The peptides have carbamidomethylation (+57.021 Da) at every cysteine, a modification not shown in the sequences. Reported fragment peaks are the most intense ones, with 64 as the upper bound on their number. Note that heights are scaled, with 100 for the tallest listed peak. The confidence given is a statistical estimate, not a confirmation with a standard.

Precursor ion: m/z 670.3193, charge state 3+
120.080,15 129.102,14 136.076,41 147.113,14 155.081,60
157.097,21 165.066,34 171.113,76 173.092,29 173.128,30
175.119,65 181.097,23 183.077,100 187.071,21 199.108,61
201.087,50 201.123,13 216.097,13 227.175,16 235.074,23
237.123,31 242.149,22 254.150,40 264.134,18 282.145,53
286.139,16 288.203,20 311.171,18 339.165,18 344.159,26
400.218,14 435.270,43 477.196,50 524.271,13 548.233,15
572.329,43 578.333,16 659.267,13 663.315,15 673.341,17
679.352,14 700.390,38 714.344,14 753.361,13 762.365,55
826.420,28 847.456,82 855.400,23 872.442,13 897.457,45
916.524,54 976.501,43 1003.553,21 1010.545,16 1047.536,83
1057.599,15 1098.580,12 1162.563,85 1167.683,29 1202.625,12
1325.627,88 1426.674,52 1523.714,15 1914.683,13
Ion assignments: imm F (120.080), internal VG-CO (129.102), imm Y (136.076), internal VG (157.097), internal PT-CO (171.113), a2 (173.092), internal TV-CO (173.128), y1 (175.119), internal PT-H2O (181.097), b2-H2O (183.077), internal GE (187.071), internal PT (199.108), b2 (201.087), internal TV (201.123), b3-H2O (282.145), internal VGE (286.139), y2 (288.203), b4-H2O (339.165), y3 (435.270), internal PTYD (477.196), y8 2+ (524.271), internal PTYDA (548.233), y4 (572.329), y10 2+ (663.315), y5 (700.390), y12-H2O 2+ (753.361), y12 2+ (762.365), y6 (847.456), y14 2+ (855.400), y7 (976.501), y8 (1047.536), y9 (1162.563), y10 (1325.627), y11 (1426.674), y12 (1523.714)
Sequence: [Acetyl]-GTVGEPTYDAEFQHFLR (prob. 99%)
PTMs: acetylation on the N-terminus
Formula: C91H129N23O29
Monoisotopic mass: 2007.9327 Da
Precursor error: +1.7 ppm
Intensity explained: 68%
Source protein: Cytoplasmic dynein 1 heavy chain 1 (DYNC1H1, Q14204)
Residues: 3894-3910
Measured neutral mass: 2007.936 Da
Residues the ladder does not order: G1-T2, G4-E5

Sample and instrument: Biological source: Homo sapiens. Experimental condition: clinical group: histologically normal; time: adult; material: ovary; extract: SDS-PAGE gel protein fractionation; method: gel fractionation, LTQ Orbitrap Elite; fraction: 03. Digestion enzyme: trypsin. How were the ions fragmented? By HCD.